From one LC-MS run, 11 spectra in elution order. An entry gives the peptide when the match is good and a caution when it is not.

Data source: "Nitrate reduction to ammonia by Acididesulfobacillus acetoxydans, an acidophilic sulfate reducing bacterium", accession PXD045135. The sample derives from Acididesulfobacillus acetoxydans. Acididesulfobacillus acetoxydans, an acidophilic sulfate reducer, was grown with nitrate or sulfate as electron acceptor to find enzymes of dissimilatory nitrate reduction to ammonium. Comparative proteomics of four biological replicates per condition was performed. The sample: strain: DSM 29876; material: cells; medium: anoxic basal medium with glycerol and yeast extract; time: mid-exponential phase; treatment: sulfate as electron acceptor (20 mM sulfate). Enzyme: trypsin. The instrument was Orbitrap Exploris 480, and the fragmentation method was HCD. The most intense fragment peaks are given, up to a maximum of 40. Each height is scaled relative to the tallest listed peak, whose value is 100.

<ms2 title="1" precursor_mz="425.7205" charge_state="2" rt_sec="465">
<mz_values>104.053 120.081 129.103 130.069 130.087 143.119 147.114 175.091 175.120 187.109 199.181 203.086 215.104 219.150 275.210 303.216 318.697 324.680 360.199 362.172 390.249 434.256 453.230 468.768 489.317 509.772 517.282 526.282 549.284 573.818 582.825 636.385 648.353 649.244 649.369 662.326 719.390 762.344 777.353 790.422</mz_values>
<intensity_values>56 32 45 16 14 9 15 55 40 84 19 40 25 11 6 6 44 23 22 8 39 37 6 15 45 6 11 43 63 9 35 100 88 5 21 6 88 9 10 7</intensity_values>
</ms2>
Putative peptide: MAVDMKR
Match confidence: 0.99
Precursor mass error: +7.5 ppm | Neutral mass: 849.426 Da
Ion assignments: 175.120 y1 | 303.216 y2 | 434.256 y3 | 549.284 y4 | 648.353 y5 | 324.680 y5^2+ | 719.390 y6 | 360.199 y6^2+ | 203.086 b2 | 175.091 a2 | 187.109 int(VD-CO) | 215.104 int(VD) | 104.053 immonium M

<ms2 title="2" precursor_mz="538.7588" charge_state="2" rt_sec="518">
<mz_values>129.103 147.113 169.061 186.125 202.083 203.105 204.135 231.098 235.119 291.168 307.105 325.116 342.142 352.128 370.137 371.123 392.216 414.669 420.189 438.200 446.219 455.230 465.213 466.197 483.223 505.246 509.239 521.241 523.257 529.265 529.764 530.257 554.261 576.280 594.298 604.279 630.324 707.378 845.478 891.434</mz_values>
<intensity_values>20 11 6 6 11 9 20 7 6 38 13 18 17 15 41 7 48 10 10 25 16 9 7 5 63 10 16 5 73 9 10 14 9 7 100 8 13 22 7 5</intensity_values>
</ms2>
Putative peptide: E[Dehydrated]GSNLAMTSGK
Match confidence: 0.50
Competing matches: EGS[Dehydrated]NLAMTSGK (prob. 0.35)
The fragments leave the site open.
Neutral mass: 1075.503 Da
Ion assignments, assuming the first: 147.113 y1 | 204.135 y2 | 291.168 y3 | 392.216 y4 | 523.257 y5 | 594.298 y6 | 707.378 y7 | 169.061 b2 | 370.137 b4 | 483.223 b5 | 554.261 b6 | 129.103 y1-H2O | 186.125 y2-H2O | 505.246 y5-H2O | 576.280 y6-H2O | 891.434 y9-NH3 | 446.219 y9-NH3^2+ | 352.128 b4-H2O | 465.213 b5-H2O | 466.197 b5-NH3 | 342.142 a4 | 455.230 a5 | 202.083 int(SN)

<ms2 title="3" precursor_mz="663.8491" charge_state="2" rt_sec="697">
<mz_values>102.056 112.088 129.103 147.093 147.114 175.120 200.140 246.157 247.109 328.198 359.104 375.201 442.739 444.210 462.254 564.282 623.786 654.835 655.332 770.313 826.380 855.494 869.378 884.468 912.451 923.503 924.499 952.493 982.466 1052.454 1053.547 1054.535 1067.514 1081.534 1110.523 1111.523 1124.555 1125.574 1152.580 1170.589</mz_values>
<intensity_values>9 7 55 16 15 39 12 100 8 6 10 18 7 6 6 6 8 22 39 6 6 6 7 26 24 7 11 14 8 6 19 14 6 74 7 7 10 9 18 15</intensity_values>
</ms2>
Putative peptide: AKQIVFNEEAR plus a sodium ion in place of a proton (+21.982 Da), site not determined
Match confidence: 0.85
Neutral mass: 1325.684 Da
Ion assignments: 175.120 y1 | 246.157 y2 | 375.201 y3 | 564.282 y9^2+ | 200.140 b2 | 328.198 b3 | 952.493 b8 | 1081.534 b9 | 1152.580 b10 | 770.313 y6-NH3 | 869.378 y7-NH3 | 982.466 y8-NH3 | 1110.523 y9-NH3 | 924.499 a8 | 654.835 parent-H2O^2+ | 655.332 parent-NH3^2+ | 102.056 immonium E | 112.088 immonium R-NH3 | 1111.523 y9-NH3 iso1

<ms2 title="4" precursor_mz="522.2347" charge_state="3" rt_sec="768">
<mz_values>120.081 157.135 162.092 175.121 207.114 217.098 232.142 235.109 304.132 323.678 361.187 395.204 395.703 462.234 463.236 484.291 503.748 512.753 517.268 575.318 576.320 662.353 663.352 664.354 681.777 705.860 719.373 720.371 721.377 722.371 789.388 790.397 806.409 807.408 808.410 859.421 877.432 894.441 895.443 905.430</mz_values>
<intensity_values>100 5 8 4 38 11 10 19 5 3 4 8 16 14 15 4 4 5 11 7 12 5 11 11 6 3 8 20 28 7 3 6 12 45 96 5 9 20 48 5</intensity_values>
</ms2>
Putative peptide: unassigned
Neutral mass: 1563.682 Da

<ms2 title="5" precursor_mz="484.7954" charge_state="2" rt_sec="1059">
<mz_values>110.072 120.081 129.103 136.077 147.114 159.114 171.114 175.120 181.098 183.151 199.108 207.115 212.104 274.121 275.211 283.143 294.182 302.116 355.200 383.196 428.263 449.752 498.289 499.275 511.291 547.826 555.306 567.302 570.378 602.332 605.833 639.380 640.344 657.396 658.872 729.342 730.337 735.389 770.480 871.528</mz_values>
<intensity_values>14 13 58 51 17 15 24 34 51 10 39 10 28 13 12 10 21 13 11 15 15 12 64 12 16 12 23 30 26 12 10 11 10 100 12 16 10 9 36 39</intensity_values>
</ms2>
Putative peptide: PTLPGDLKK
Match confidence: 0.99
Precursor mass error: +6.2 ppm | Neutral mass: 967.576 Da
Ion assignments: 147.114 y1 | 275.211 y2 | 657.396 y6 | 770.480 y7 | 871.528 y8 | 199.108 b2 | 129.103 y1-H2O | 639.380 y6-H2O | 181.098 b2-H2O | 294.182 b3-H2O | 171.114 a2 | 383.196 int(LPGD) | 511.291 int(PGDLK)

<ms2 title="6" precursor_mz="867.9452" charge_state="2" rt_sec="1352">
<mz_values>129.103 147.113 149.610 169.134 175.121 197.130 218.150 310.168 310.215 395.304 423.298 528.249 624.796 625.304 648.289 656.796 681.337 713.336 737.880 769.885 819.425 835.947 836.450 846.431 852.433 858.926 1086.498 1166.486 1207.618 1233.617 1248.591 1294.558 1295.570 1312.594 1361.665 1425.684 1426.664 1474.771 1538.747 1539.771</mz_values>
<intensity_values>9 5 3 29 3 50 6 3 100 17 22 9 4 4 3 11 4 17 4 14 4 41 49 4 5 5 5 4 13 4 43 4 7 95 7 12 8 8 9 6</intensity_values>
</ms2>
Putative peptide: PVLLPESERADYM[Oxidation]AK
Match confidence: 0.99
Precursor mass error: +5.8 ppm | Neutral mass: 1733.876 Da
Ion assignments: 147.113 y1 | 218.150 y2 | 528.249 y4 | 1086.498 y9 | 1312.594 y11 | 656.796 y11^2+ | 1425.684 y12 | 713.336 y12^2+ | 1538.747 y13 | 769.885 y13^2+ | 819.425 y14^2+ | 197.130 b2 | 310.215 b3 | 423.298 b4 | 1207.618 b11 | 129.103 y1-H2O | 1248.591 y11-CH4SO | 1294.558 y11-H2O | 1295.570 y11-NH3 | 624.796 y11-CH4SO^2+ | 648.289 y11-NH3^2+ | 1361.665 y12-CH4SO | 681.337 y12-CH4SO^2+ | 737.880 y13-CH4SO^2+ | 169.134 a2 | 395.304 a4 | 835.947 parent-CH4SO^2+ | 858.926 parent-H2O^2+ | 836.450 parent-CH4SO^2+ iso1

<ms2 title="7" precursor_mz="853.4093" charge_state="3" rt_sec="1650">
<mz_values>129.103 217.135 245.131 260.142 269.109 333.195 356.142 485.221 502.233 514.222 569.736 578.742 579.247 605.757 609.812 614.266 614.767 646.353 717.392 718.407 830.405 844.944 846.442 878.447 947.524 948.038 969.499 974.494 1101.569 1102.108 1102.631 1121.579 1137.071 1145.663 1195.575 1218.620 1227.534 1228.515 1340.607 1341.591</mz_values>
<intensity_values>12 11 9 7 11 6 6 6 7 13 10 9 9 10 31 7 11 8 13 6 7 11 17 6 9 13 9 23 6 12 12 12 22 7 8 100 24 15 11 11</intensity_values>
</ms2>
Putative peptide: M[Oxidation]VHTPW[Oxidation]NEEAIPFQEAAEIGTR
Match confidence: 0.30
Competing matches: MVH[Oxidation]TPW[Oxidation]NEEAIPFQEAAEIGTR (prob. 0.05)
The fragments leave the site open.
Neutral mass: 2557.206 Da
Ion assignments, assuming the first: 333.195 y3 | 646.353 y6 | 717.392 y7 | 846.442 y8 | 974.494 y9 | 1121.579 y10 | 1218.620 y11 | 609.812 y11^2+ | 485.221 b4 | 514.222 b8^2+ | 578.742 b9^2+ | 1227.534 b10 | 614.266 b10^2+ | 1340.607 b11 | 569.736 b9-H2O^2+ | 605.757 b10-NH3^2+ | 217.135 int(PF-CO) | 245.131 int(PF) | 502.233 int(PFQE) | 579.247 b9^2+ iso1 | 614.767 b10^2+ iso1

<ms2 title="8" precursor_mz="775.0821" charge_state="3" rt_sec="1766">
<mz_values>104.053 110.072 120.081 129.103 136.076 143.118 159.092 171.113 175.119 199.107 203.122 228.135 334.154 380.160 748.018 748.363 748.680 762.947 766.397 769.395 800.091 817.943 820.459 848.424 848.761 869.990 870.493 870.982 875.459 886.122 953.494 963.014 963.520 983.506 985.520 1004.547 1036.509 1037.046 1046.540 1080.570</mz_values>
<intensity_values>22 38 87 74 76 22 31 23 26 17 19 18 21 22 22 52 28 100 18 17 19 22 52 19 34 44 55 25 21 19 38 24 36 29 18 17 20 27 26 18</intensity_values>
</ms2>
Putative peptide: YSFWVDPAANKIEIKNAVEK with an M+1 precursor
Match confidence: 0.60
Neutral mass: 2322.224 Da (M+1 peak)
Ion assignments: 762.947 y14^2+ | 820.459 y15^2+ | 869.990 y16^2+ | 963.014 y17^2+ | 129.103 y1-H2O | 380.160 b3-H2O | 120.081 immonium F | 136.076 immonium Y | 159.092 immonium W | 870.493 y16^2+ iso1 | 963.520 y17^2+ iso1

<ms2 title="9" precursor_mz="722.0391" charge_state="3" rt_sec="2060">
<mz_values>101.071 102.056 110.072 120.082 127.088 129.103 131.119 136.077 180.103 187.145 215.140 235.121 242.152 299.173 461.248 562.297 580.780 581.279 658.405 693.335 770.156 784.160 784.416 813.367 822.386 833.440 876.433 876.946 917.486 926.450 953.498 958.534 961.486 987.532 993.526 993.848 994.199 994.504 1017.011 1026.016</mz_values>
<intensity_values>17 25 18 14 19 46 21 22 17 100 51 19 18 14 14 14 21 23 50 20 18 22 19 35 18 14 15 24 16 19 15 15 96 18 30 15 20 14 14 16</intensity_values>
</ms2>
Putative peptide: IQGISERMLELAEMTGQTR with an M+1 precursor
Match confidence: 0.90
Neutral mass: 2163.095 Da (M+1 peak)
Ion assignments: 461.248 y4 | 562.297 y5 | 693.335 y6 | 822.386 y7 | 876.433 y15^2+ | 961.486 y17^2+ | 242.152 b2 | 299.173 b3 | 1017.011 y18-NH3^2+ | 101.071 immonium Q | 102.056 immonium E

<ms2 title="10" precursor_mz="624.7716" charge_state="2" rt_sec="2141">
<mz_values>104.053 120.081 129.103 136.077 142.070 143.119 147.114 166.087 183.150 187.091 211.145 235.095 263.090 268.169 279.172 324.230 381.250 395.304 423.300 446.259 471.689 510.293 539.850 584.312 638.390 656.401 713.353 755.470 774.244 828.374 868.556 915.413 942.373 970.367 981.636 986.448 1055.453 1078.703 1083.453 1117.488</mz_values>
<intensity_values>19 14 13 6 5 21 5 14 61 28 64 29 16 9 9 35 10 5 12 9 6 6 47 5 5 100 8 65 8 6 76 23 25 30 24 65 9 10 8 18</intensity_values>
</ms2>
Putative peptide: MMASDESPVLF, carrying a sodium ion in place of a proton (+21.982 Da) at an undetermined site
Match confidence: 0.90
Neutral mass: 1247.529 Da
Ion assignments: 166.087 y1 | 279.172 y2 | 713.353 y6 | 828.374 y7 | 915.413 y8 | 986.448 y9 | 1117.488 y10 | 263.090 b2 | 774.244 b7 | 970.367 b9 | 1083.453 b10 | 235.095 a2 | 942.373 a9 | 1055.453 a10 | 104.053 immonium M | 120.081 immonium F

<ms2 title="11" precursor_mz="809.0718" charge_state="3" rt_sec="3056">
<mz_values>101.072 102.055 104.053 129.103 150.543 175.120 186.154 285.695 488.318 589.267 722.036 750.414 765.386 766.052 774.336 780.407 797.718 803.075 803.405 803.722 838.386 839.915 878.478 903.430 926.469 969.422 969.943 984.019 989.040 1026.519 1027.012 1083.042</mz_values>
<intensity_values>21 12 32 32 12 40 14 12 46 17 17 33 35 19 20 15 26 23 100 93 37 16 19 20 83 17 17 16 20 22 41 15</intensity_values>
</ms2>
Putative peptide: MNQSLPPLEQLEEKFDSLLR + a potassium ion in place of a proton (+37.956 Da) (site open)
Match confidence: 0.40
Neutral mass: 2424.194 Da
Ion assignments: 175.120 y1 | 488.318 y4 | 750.414 y6 | 926.469 y15^2+ | 1026.519 y17^2+ | 765.386 y19^3+ | 838.386 b14^2+ | 969.422 b16^2+ | 903.430 b15-NH3^2+ | 803.075 parent-H2O^3+ | 803.405 parent-NH3^3+ | 101.072 immonium Q | 102.055 immonium E | 104.053 immonium M | 1027.012 y17^2+ iso1